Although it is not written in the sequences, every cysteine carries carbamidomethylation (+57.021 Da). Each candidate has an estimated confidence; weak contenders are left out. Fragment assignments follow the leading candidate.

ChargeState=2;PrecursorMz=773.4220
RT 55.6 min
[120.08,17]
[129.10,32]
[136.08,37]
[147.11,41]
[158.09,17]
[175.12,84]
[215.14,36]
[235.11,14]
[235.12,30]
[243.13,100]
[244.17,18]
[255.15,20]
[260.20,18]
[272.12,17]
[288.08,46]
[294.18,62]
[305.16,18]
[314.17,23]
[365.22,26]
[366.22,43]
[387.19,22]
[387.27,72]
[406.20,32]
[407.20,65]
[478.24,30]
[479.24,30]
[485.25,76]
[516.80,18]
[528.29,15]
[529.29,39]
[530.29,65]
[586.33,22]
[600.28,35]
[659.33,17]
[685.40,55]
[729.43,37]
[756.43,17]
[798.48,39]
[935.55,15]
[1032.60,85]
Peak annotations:
158.09,y1-NH3
175.12,y1
215.14,a2
243.13,b2
272.12,AEA internal
314.17,b3
516.80,y10^2+
586.33,y6
685.40,y7
798.48,y8
935.55,y9
1032.60,y10
Sequences that fit:
1) LQ[Deamidated]AEAPHIVVGTPGR | 99%
Chemical formula: C68H112N20O21; Calculated monoisotopic mass: 1544.8311 Da; Error: -1.1 ppm; Bonds covered: 8 of 14; Protein's organism: Homo sapiens; Measured neutral mass: 1544.829 Da; Residues whose order the peaks leave open: L1-Q2, E4-A5, V10-G14

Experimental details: Taxonomy: Homo sapiens. Sample details: clinical group: histologically normal; time: fetal; material: brain; extract: basic reversed-phase peptide fractionation; method: basic reversed-phase fractionation, LTQ Orbitrap Elite; fraction: 04. Digest: trypsin. Dissociation method: HCD.